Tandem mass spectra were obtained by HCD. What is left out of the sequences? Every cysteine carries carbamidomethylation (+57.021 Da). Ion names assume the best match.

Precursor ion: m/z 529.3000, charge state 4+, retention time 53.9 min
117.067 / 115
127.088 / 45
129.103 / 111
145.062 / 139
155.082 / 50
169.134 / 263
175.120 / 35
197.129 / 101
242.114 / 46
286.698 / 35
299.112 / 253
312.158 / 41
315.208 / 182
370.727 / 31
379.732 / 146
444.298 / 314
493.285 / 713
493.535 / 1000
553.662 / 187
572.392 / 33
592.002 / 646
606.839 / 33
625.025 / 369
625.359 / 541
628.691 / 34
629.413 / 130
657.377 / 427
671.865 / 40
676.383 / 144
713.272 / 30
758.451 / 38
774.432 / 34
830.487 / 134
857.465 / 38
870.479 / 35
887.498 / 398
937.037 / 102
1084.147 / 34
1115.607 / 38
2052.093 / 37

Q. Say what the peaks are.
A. y(1) +R at 175.120, y(4) +GVI at 444.298, y(5) +K at 572.392, y(5)^2 at 286.698, y(6) +G at 629.413, y(6)^2 at 315.208, y(7) +E at 758.451, y(7)^2 at 379.732, y(8) +E at 887.498, y(14)^3 at 553.662, y(15)^3 +D at 592.002, y(16)^2 +V at 937.037, y(16)^3 at 625.025, y(17)^3 +P at 657.377, y(17)^4 at 493.285, y(18)^3 +G at 676.383, b(2) +SG at 145.062, b(3) +P at 242.114, y(7)-H2O^2 at 370.727, y(8)-NH3 at 870.479, a(2) at 117.067, GP-CO internal at 127.088, GP internal at 155.082, PV-CO internal at 169.134, PV internal at 197.129, PVD internal at 312.158, y(17)^4+i at 493.535, y(16)^3+i at 625.359

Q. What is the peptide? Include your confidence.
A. SGPVDLFRELLEEGKGVIR
Assignment confidence: very high